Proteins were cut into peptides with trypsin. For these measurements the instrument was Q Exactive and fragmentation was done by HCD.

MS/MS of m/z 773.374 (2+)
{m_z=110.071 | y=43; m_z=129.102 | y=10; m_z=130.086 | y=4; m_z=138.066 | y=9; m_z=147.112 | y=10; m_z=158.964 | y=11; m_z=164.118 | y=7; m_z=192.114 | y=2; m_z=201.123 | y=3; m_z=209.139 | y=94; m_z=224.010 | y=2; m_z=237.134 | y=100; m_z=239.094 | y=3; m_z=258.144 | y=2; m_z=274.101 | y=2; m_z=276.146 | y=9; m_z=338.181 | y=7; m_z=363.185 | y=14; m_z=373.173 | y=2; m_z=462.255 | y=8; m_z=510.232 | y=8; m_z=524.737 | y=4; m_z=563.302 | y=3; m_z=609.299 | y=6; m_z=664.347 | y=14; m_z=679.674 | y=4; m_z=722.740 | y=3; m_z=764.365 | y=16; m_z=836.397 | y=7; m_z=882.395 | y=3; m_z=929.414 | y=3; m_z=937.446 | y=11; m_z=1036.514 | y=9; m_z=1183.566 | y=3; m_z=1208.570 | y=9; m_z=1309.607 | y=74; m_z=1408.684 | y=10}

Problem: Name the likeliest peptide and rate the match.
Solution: HVTGDVTGDTTVSEK
Est. probability: 99%

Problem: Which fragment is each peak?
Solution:
ion	m/z
y1	147.112
y3	363.185
y4	462.255
y5	563.302
y6	664.347
y8	836.397
y9	937.446
y10	1036.514
y12	1208.570
y13	1309.607
y14	1408.684
b2	237.134
b3	338.181
b5	510.232
b6	609.299
b9	882.395
b12	1183.566
y1-H2O	129.102
y1-NH3	130.086
y2-H2O	258.144
a2	209.139
parent-H2O(2+)	764.365
VT internal	201.123
TGD internal	274.101
VTGD internal	373.173
immonium H	110.071

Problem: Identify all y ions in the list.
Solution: y1, y3, y4, y5, y6, y8, y9, y10, y12, y13 and y14.